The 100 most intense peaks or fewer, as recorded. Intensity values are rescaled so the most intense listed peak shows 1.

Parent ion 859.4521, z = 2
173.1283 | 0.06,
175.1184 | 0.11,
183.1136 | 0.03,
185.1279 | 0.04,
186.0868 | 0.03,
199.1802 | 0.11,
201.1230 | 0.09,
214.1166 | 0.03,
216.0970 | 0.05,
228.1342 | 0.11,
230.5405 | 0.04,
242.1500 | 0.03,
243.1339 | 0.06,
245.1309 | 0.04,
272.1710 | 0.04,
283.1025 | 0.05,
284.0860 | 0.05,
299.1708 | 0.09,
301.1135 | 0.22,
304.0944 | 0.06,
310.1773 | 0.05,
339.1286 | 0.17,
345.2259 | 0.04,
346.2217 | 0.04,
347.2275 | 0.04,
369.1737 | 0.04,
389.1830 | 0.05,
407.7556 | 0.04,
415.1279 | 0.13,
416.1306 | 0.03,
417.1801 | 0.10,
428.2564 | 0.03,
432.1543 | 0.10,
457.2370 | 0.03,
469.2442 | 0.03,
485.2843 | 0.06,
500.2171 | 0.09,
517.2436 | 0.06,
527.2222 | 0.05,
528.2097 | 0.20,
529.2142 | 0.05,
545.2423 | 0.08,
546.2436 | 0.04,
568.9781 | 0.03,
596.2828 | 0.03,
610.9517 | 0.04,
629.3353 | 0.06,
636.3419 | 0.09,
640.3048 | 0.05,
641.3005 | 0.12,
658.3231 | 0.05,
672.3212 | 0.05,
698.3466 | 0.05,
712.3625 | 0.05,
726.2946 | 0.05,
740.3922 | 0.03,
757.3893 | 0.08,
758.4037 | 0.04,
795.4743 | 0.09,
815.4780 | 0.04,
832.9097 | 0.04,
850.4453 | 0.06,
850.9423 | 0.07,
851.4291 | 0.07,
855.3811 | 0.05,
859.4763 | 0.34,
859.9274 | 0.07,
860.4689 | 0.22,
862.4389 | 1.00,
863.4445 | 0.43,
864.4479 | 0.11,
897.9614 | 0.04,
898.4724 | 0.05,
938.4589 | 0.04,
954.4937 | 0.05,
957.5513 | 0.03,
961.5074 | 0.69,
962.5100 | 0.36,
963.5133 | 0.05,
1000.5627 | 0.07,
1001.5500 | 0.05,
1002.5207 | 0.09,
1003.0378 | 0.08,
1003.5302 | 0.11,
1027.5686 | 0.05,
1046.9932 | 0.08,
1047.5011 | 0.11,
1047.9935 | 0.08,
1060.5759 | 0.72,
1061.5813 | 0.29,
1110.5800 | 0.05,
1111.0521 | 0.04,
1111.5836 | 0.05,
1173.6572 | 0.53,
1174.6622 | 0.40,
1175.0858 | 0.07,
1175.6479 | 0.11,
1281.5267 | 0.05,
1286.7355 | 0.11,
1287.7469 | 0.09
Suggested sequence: QGDMLLVVPEGYAAVR
Chance of being right: 0.99
Modifications: none | Chemical formula: C76H124N20O23S | Monoisotopic mass: 1716.8869 Da | Intensity explained: 63% | Bonds covered: 10 of 15 | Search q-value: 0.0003 | Order taken from the database: Q1-G2, P9-E10, G11-A13, A14-V15
Interpreted peaks: 175.1184 is y_1, 186.0868 is b_2, 242.1500 is int AAV, 245.1309 is int ML, 283.1025 is b_3-H2O, 284.0860 is b_3-NH3, 301.1135 is b_3, 304.0944 is int GDM, 345.2259 is y_3, 415.1279 is b_4-NH3, 416.1306 is b_4-NH3 iso1, 417.1801 is int GDML, 432.1543 is b_4, 517.2436 is a_5, 527.2222 is b_5-H2O, 528.2097 is b_5-NH3, 529.2142 is b_5-NH3 iso1, 545.2423 is b_5, 546.2436 is b_5 iso1, 636.3419 is y_6, 640.3048 is b_6-H2O, 641.3005 is b_6-NH3, 658.3231 is b_6, 757.3893 is b_7, 850.4453 is precursor-H2O++, 850.9423 is precursor-NH3++, 862.4389 is y_8, 863.4445 is y_8 iso1, 864.4479 is y_8 iso2, 961.5074 is y_9, 962.5100 is y_9 iso1, 963.5133 is y_9 iso2, 1060.5759 is y_10, 1061.5813 is y_10 iso1, 1173.6572 is y_11, 1174.6622 is y_11 iso1, 1286.7355 is y_12, 1287.7469 is y_12 iso1

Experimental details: The sample originates from Nicotiana benthamiana. Sample conditions: material: leaf. The digestion used trypsin. Instrument and fragmentation method: Q Exactive, HCD.